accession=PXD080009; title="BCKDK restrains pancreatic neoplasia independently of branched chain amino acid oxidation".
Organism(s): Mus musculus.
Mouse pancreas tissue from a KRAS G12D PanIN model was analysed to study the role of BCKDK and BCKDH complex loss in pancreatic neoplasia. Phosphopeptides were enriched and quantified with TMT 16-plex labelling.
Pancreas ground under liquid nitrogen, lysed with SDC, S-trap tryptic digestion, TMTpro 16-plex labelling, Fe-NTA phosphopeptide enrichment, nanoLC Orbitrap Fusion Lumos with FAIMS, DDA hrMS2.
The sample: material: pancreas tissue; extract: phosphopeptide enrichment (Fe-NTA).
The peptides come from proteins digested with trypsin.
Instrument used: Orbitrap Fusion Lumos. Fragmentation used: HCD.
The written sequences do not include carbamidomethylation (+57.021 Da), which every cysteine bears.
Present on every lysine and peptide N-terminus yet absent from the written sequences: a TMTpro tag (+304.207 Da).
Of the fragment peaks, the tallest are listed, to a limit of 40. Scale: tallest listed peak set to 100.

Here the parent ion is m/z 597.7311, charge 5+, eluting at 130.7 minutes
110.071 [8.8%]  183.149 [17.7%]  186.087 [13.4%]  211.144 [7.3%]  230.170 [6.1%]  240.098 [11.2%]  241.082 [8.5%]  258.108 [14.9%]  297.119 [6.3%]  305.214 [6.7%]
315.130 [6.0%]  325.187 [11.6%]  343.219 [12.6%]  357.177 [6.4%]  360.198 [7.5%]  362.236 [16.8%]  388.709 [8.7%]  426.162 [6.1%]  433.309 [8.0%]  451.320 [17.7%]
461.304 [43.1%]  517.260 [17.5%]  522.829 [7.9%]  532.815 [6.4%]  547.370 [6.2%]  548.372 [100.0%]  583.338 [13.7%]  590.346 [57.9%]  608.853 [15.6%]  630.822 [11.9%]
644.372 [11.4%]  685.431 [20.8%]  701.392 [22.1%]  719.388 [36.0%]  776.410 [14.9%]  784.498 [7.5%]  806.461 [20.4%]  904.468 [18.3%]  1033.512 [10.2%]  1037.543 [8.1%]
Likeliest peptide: GVEEGQEQVIPINAGDLFVHPK
Reliability: confident
Elemental formula: C122[13C]14H216N30[15N]4O40; Monoisotopic mass: 2983.6264 Da; Precursor mass error: -2.4 ppm; Bonds covered: 16 of 21; Protein's organism: Mus musculus; Measured neutral mass: 2983.619 Da
Assignments: 451.320 is y1, 548.372 is y2, 685.431 is y3, 343.219 is y3++, 784.498 is y4, 522.829 is y6++, 608.853 is y8++, 644.372 is y9++, 701.392 is y10++, 806.461 is y12++, 362.236 is b1, 461.304 is b2, 590.346 is b3, 719.388 is b4, 776.410 is b5, 904.468 is b6, 1033.512 is b7, 433.309 is a2, 183.149 is internal IP-CO, 186.087 is internal GQ, 211.144 is internal IP, 240.098 is internal QE-H2O, 258.108 is internal QE, 297.119 is internal EGQ-H2O, 315.130 is internal EGQ, 325.187 is internal PIN, 357.177 is internal EQV, 110.071 is H immonium, 305.214 is cleaved tag